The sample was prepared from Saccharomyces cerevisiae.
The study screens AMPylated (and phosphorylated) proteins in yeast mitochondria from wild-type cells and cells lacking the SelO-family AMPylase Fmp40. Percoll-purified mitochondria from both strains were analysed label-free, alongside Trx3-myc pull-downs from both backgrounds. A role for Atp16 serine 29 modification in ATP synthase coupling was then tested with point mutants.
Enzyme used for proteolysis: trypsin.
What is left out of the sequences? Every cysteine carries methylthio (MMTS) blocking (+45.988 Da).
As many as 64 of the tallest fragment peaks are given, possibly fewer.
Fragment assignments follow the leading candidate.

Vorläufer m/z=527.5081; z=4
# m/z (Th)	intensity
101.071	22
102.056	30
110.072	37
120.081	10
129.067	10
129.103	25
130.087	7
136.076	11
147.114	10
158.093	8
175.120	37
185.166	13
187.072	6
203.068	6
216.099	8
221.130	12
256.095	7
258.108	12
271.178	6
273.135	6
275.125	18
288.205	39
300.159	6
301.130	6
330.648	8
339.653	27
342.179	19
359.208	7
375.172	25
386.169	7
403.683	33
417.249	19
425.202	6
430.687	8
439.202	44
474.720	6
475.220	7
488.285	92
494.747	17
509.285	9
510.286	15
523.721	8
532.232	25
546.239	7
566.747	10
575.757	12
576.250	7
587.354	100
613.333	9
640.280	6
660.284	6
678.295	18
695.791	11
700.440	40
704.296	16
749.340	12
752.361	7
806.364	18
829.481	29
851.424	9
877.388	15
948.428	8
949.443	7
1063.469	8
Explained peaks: Imm-Q 101.071, Imm-E 102.056, Imm-H 110.072, int(AG) 129.067, y1-NH3 158.093, y1 175.120, int(AD) 187.072, int(DS) 203.068, int(TN) 216.099, int(QE) 258.108, y2-NH3 271.178, b2 275.125, y2 288.205, int(VAE) 300.159, b6-H2O^2 330.648, b6^2 339.653, b7^2 375.172, b8^2 403.683, y3 417.249, b9-NH3^2 430.687, b9^2 439.202, b10^2 474.720, b10^2 M+1 475.220, y4 488.285, b11-NH3^2 523.721, b11^2 532.232, b5-H2O 546.239, b12-H2O^2 566.747, b12^2 575.757, y5 587.354, b6-H2O 660.284, b6 678.295, b14-NH3^2 695.791, y6 700.440, b14^2 704.296, b7 749.340, b8 806.364, y7 829.481, b9 877.388, b10 948.428, b11 1063.469
Possible identities: {"HHTSTNAGAADSQELVAEIR": "confident"}
Molecular formula: C86H139N29O33
Calculated monoisotopic mass: 2106.0090 Da
Cleavages seen: 15 of 19
Protein's organism: Saccharomyces cerevisiae
Residues the ladder does not order: T3-N6